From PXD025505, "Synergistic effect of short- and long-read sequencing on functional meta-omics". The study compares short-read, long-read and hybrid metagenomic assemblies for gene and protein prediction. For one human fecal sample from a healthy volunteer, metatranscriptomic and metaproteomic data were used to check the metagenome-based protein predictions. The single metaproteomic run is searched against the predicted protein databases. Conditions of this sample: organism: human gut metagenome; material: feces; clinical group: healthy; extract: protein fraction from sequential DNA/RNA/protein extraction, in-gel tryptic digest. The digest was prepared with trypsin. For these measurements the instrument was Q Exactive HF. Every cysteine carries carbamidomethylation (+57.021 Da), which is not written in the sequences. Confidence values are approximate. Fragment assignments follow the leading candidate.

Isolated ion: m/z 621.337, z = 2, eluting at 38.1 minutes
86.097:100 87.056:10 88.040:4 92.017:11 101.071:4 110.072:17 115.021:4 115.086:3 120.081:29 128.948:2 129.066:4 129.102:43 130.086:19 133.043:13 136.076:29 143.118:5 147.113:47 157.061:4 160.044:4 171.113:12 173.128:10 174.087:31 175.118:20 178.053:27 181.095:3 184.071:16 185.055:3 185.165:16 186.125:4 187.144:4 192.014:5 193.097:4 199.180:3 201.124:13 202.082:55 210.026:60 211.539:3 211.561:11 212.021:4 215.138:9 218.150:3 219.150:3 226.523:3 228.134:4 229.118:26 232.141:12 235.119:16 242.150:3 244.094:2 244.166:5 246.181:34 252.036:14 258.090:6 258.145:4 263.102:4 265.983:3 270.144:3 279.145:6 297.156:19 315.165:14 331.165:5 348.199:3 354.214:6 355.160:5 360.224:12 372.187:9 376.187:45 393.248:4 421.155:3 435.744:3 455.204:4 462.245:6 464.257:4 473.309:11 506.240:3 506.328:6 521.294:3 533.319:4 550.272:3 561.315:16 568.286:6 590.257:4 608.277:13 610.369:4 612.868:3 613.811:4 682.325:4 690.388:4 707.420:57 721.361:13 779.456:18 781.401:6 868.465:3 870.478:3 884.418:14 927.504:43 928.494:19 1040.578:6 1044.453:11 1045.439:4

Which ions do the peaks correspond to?
147.11 (y1), 246.18 (y2), 360.22 (y3), 473.31 (y4), 610.37 (y5), 707.42 (y6), 354.21 (y6^2), 870.48 (y7), 435.74 (y7^2), 927.50 (y8), 464.26 (y8^2), 1040.58 (y9), 202.08 (b2), 315.17 (b3), 372.19 (b4), 129.10 (y1-H2O), 130.09 (y1-NH3), 690.39 (y6-NH3), 184.07 (b2-H2O), 185.06 (b2-NH3), 297.16 (b3-H2O), 355.16 (b4-NH3), 87.06 (a1), 174.09 (a2), 143.12 (int IG-CO), 171.11 (int IG), 173.13 (int SI-CO), 201.12 (int SI), 228.13 (int LN), 235.12 (int PH), 258.15 (int SIG), 455.20 (int GYPH), 462.25 (int PHLN), 561.32 (int PHLNV), 86.10 (imm. L/I), 110.07 (imm. H), 136.08 (imm. Y)

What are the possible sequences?
NSIGYPHLNVK
Match confidence: high

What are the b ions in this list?
b2, b3 and b4.

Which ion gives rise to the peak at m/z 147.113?
The identity of the m/z 147.113 peak is y1: the last residue (K), charge 1+.

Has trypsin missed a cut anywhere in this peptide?
No, none.

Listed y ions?
y1, y2, y3, y4, y5, y6, y7, y8 and y9.